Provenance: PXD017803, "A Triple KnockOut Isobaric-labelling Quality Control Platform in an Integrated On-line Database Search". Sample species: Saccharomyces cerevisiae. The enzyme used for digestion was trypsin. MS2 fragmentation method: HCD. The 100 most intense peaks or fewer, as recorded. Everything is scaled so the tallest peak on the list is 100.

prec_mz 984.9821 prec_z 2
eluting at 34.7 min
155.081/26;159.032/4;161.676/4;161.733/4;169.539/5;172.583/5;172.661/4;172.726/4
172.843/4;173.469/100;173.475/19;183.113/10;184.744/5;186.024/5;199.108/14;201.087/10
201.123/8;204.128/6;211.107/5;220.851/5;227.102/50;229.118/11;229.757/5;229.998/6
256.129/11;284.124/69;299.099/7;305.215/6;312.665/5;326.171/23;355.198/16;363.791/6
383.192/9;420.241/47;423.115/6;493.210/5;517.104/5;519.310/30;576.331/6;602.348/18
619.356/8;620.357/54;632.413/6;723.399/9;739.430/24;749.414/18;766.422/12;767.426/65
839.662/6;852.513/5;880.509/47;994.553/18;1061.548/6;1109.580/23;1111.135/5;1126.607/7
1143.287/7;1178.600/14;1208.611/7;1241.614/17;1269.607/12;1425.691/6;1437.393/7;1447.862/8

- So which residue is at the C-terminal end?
  Alanine, i.e. A.

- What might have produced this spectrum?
  (itraq8)-DVTFLNDC(cam)VGPEVEA
Reliability: 0.99
Runners-up: nothing close

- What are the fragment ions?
  201.087: y2-H2O
284.124: int(GPE)
305.215: whole tag
326.171: int(PEV)
383.192: int(VGPE)
420.241: b1
519.310: b2
602.348: b3-H2O
620.357: b3
739.430: a4
749.414: b4-H2O
767.426: b4
852.513: a5
880.509: b5
994.553: b6
1109.580: b7
1241.614: a8
1269.607: b8
1425.691: b10

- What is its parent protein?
  Phosphoglycerate kinase (PGK1, P00560), residues 91 to 105.